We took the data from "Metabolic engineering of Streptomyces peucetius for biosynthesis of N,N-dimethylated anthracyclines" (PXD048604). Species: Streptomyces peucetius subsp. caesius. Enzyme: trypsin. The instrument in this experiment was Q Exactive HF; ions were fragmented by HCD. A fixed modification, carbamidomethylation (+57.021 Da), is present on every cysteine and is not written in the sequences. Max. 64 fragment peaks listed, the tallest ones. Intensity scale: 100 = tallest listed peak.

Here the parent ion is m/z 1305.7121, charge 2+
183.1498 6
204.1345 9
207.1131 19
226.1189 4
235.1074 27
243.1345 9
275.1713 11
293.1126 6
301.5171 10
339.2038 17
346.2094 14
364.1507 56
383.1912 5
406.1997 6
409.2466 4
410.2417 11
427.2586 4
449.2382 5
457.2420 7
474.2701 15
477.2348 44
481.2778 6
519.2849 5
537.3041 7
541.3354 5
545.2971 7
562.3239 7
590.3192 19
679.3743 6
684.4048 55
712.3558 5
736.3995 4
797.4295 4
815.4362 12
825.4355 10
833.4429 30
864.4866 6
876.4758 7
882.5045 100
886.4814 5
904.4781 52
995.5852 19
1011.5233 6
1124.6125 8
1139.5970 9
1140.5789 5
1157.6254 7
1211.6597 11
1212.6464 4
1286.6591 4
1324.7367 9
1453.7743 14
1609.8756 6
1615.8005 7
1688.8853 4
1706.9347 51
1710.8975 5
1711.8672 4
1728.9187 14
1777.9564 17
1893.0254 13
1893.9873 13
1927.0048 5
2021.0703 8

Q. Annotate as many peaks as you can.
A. 204.1345 y2+, 275.1713 y3+, 346.2094 y4+, 474.2701 y5+, 684.4048 y7+, 882.5045 y9+, 995.5852 y10+, 1124.6125 y11+, 1211.6597 y12+, 1324.7367 y13+, 1453.7743 y14+, 1609.8756 y16+, 1706.9347 y17+, 1777.9564 y18+, 1893.0254 y19+, 2021.0703 y20+, 235.1074 b2+, 364.1507 b3+, 477.2348 b4+, 590.3192 b5+, 833.4429 b7+, 904.4781 b8+, 1157.6254 b11+, 1286.6591 b12+, 1615.8005 b15+, 1728.9187 b16+, 1927.0048 b18+, 457.2420 y5-NH3+, 864.4866 y9-H2O+, 815.4362 b7-H2O+, 886.4814 b8-H2O+, 1139.5970 b11-H2O+, 1140.5789 b11-NH3+, 1710.8975 b16-H2O+, 1711.8672 b16-NH3+, 207.1131 a2+, 449.2382 a4+, 562.3239 a5+, 226.1189 internal-APG, 243.1345 internal-EL, 293.1126 internal-YE, 339.2038 internal-PLQ, 383.1912 internal-PGVE, 406.1997 internal-YEL, 409.2466 internal-IPTP, 410.2417 internal-PLQA, 481.2778 internal-PLQAA, 519.2849 internal-YELL, 537.3041 internal-PTPLQ

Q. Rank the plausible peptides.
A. {"AYELLKDAPGVELSEIPTPLQAAGK": "99%"}

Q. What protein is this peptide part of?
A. Aspartate-semialdehyde dehydrogenase (asd, A0ABY6IJY3), residues 270 to 294.